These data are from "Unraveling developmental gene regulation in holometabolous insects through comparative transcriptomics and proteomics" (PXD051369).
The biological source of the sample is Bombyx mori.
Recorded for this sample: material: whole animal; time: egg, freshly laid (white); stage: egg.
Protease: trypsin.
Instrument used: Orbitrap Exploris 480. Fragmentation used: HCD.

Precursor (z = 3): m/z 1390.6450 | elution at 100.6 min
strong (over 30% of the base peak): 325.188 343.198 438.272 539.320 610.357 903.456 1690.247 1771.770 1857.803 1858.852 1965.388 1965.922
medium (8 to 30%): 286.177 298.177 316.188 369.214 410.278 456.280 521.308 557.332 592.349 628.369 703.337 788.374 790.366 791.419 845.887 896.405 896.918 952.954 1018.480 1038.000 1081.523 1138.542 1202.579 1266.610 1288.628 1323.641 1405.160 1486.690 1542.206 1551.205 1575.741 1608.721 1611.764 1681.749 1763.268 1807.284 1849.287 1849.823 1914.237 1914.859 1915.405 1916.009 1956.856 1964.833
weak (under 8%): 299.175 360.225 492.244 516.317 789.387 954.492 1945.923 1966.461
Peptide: (cam)-ALTITAYYDEYYNQQNSGILTDATDRNDLSPNSETR (75%)
Assigned peaks:
mz,ion
325.188,b3-H2O
343.198,b3
610.357,b6-H2O
438.272,b4-H2O
539.320,b5-H2O
903.456,y8
1690.247,y29++
1857.803,y32++
1771.770,y30++
1608.721,y28++
1575.741,y14
1323.641,y24++
1551.205,y27++
703.337,y6
1288.628,y11
1405.160,y25++
1807.284,y31++
788.374,y14++
790.366,y7
557.332,b5
298.177,int. LSP
1486.690,y26++
952.954,y17++
628.369,b6
791.419,b7
1138.542,y21++
896.405,y16++
1849.287,y32-NH3++
316.188,int. TIT
1081.523,y20++
1266.610,y23++
1202.579,y22++
286.177,int. ITA
456.280,b4
1763.268,y30-NH3++
1038.000,y19++
1681.749,b29-H2O++
1542.206,y27-H2O++
845.887,y15++
1018.480,y9
492.244,y4
954.492,b8